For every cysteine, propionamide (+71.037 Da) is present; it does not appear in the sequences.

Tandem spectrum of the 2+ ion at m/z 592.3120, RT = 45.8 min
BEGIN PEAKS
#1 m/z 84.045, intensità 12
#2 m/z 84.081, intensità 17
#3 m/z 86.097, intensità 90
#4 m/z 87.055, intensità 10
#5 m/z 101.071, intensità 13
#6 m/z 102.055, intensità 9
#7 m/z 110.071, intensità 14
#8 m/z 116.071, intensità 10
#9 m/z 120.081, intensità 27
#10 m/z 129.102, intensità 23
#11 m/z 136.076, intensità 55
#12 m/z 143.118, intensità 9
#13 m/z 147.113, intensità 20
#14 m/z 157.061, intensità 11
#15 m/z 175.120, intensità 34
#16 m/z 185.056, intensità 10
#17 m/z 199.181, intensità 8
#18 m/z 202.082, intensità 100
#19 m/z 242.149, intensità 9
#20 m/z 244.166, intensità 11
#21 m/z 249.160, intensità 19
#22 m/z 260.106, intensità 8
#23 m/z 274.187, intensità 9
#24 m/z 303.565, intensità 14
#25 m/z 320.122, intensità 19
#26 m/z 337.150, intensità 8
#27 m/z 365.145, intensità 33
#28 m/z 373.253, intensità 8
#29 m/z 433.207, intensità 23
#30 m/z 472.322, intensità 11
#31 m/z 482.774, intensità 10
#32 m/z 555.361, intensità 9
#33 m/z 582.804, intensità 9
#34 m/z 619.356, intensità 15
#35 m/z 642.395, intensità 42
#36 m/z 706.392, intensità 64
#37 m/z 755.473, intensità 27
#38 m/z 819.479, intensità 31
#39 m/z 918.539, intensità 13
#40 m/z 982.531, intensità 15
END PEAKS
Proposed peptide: SNYLSM[+15.9949]VVVR, confident, 99%
Calculated monoisotopic mass: 1182.6067 Da; Explained intensity: 68%; Bonds covered: 8 of 9; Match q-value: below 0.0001; Organism: Bos taurus; Precursor neutral mass: 1182.609 Da
Fragment annotation: y1 (175.120) | y2 (274.187) | y3 (373.253) | y4 (472.322) | y5 (619.356) | y6 (706.392) | y7 (819.479) | y8 (982.531) | b2 (202.082) | b3 (365.145) | y5-CH4SO (555.361) | y6-CH4SO (642.395) | y7-CH4SO (755.473) | y8-CH4SO (918.539) | y8-H2O++ (482.774) | b2-NH3 (185.056) | a3 (337.150) | L/I immonium (86.097) | N immonium (87.055) | Y immonium (136.076)

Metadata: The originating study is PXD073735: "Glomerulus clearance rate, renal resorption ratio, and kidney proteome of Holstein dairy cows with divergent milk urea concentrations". Organism of origin: Bos taurus. Experimental condition: strain: German Holstein; material: kidney cortex and medulla; medium: total mixed ration, 15% crude protein. The sample was digested using trypsin. Source instrument: Q Exactive HF.